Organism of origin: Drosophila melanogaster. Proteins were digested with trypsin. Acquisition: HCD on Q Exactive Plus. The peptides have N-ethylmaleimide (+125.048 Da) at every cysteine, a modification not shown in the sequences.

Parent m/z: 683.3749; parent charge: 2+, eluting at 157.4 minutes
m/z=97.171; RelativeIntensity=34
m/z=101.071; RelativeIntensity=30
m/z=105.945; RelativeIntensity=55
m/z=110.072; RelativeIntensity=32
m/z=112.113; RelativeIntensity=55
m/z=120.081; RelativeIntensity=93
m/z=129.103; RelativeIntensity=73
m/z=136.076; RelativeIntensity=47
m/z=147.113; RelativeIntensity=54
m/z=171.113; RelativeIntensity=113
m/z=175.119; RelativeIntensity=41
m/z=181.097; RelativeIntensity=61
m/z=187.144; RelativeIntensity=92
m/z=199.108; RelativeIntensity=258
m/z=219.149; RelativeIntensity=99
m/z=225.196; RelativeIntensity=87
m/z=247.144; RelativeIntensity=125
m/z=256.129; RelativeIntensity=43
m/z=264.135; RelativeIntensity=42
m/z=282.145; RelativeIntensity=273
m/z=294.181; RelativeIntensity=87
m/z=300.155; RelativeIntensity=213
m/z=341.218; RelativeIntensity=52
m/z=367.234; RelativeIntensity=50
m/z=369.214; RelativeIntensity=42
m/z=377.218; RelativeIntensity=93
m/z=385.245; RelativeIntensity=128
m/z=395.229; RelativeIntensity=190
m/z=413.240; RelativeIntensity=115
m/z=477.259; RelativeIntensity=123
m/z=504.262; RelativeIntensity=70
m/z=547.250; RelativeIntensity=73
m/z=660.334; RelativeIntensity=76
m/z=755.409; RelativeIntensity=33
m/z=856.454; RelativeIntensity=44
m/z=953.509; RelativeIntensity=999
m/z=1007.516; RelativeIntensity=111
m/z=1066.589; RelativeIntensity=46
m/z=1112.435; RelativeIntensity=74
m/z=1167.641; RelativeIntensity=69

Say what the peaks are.
147.113 y_1, 294.181 y_2, 755.409 y_6, 856.454 y_7, 953.509 y_8, 477.259 y_8(2+), 1066.589 y_9, 1167.641 y_10, 199.108 b_2, 300.155 b_3, 413.240 b_4, 129.103 y_1-H2O, 181.097 b_2-H2O, 282.145 b_3-H2O, 395.229 b_4-H2O, 171.113 a_2, 385.245 a_4, 256.129 internal-PTG, 369.214 internal-IPTG, 547.250 internal-PTGYQ, 660.334 internal-PTGYQI, 101.071 Q immonium, 120.081 F immonium, 136.076 Y immonium

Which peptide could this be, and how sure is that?
TPTIPTGYQIFK
Conf.: high

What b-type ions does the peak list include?
b2, b3 and b4.